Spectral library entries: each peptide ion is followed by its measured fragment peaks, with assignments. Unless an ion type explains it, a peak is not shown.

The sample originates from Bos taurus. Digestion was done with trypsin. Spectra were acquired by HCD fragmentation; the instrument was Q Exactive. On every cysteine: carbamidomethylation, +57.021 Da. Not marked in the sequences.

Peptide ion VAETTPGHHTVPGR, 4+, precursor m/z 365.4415
143.118[38.67%] [a2]
165.100[15.79%] [y3²⁺]
171.113[45.57%] [b2]
175.119[48.09%] [y1]
319.839[27.00%] [y9³⁺]
324.687[21.42%] [y6-H2O²⁺]
329.193[85.69%] [y3]
357.177[17.97%] [internal TTPG]
401.202[22.15%] [b4]
402.222[22.80%] [y7²⁺]
470.253[25.41%] [y9-H2O²⁺]
479.256[100.00%] [y9²⁺]
529.309[42.46%] [y5]
529.778[15.05%] [y10²⁺]
666.367[43.06%] [y6]
Confidence in the match: 99%

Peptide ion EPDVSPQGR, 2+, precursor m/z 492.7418
175.119[37.67%] [y1]
209.093[30.25%] [b2-H2O]
232.140[12.81%] [y2]
302.134[26.39%] [internal DVS]
324.120[25.49%] [b3-H2O]
457.253[87.74%] [y4]
510.217[22.53%] [b5-H2O]
544.285[100.00%] [y5]
643.349[17.13%] [y6]
758.381[16.44%] [y7]
Confidence in the match: 99%

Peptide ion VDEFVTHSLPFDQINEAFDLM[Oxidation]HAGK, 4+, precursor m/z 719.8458
187.107[63.56%] [a2]
201.123[20.15%] [internal VT]
204.134[23.44%] [y2]
215.103[100.00%] [b2]
244.093[48.58%] [internal DQ]
245.075[24.60%] [internal DE]
275.171[23.69%] [y3]
344.143[25.28%] [b3]
360.155[49.17%] [internal PFD]
412.230[31.87%] [y4]
488.213[51.89%] [internal PFDQ]
559.267[27.64%] [y5]
601.299[20.34%] [internal PFDQI]
616.957[42.81%] [y16³⁺]
624.786[31.72%] [y11²⁺]
672.350[30.63%] [y6]
681.331[18.23%] [y12²⁺]
787.376[61.32%] [y7]
802.869[19.86%] [y14²⁺]
803.373[23.72%] [y14²⁺+i]
870.443[20.90%] [y8-CH4SO]
897.409[28.12%] [b8-H2O]
898.408[29.47%] [b8-H2O+i]
915.422[44.90%] [b8]
924.935[73.35%] [y16²⁺]
934.445[80.78%] [y8]
1010.492[50.15%] [b9-H2O]
1028.503[45.17%] [b9]
1134.522[29.75%] [y10]
1184.565[27.58%] [y21-H2O²⁺]
1248.567[66.63%] [y11]
Confidence in the match: 99%

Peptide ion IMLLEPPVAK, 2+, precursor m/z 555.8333
147.113[15.22%] [y1]
201.123[8.87%] [y2-NH3]
217.137[100.00%] [a2]
245.132[60.06%] [b2]
294.182[5.27%] [internal PPV]
358.216[8.91%] [b3]
414.273[5.46%] [y4]
511.325[51.81%] [y5]
622.362[5.77%] [y6-H2O]
Confidence in the match: 99%